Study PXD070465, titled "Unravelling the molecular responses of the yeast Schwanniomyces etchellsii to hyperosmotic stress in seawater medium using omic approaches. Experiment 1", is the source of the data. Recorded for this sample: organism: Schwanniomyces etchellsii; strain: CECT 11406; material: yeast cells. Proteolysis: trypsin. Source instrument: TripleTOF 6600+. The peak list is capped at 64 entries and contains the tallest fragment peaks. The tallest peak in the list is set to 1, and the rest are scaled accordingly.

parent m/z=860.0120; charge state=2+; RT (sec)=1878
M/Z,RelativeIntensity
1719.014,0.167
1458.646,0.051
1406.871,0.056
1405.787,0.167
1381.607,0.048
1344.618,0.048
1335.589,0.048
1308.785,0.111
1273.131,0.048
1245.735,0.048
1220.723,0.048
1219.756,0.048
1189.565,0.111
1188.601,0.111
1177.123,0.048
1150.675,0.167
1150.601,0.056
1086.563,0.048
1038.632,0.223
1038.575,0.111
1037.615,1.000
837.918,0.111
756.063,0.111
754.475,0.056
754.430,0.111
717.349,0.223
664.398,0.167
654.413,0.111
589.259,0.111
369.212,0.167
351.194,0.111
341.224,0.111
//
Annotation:
1037.615 y9
1150.675 y10
1308.785 y12
1220.723 y11-NH3
664.398 b7-H2O
1719.014 parent
369.212 internal LPAS
Hits: {"VTLPASLPSVPQQLLR": "toss-up"}